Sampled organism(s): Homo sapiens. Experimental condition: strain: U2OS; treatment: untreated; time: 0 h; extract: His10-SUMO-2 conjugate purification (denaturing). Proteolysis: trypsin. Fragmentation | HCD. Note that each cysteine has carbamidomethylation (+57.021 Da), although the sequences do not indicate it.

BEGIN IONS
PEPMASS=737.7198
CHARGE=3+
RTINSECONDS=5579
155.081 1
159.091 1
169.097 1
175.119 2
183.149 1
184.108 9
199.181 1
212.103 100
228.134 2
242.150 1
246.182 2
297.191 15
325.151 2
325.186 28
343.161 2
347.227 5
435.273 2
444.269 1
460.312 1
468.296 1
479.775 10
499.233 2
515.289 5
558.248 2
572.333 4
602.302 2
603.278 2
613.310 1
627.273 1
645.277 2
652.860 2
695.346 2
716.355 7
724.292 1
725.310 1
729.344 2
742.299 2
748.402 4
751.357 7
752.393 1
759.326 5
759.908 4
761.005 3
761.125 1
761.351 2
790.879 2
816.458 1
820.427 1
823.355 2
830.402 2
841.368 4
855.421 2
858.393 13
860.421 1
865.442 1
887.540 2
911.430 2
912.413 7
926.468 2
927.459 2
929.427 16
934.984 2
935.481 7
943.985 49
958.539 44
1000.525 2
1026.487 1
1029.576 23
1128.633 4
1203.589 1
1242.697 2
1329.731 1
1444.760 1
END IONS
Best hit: (carb)-PALPGTSTNSNVAPLCQITVK
Probability: 0.99
Modifications: carbamylation on the N-terminus | Elemental formula: C94H159N27O32S | Calculated mass: 2210.1365 Da | Precursor mass error: +0.5 ppm | Share of listed intensity explained: 71% | Backbone bonds with an ion: 11 of 20 | Protein match: Zinc finger and BTB domain-containing protein 38 (ZBTB38, Q8NAP3) | Residues: 822-842 | Protein's organism: Homo sapiens
Peak assignments:
246.182	y2
347.227	y3
460.312	y4
748.402	y6
958.539	y8
479.775	y8^2+
1029.576	y9
515.289	y9^2+
1128.633	y10
1242.697	y11
1329.731	y12
943.985	y18^2+
1000.525	y19^2+
212.103	b2
325.186	b3
934.984	y18-18^2+
935.481	y18-17^2+
184.108	a2
297.191	a3
155.081	internal PG
169.097	internal AP
242.150	internal QI
343.161	internal PGTS
499.233	internal PLCQ
558.248	internal PGTSTN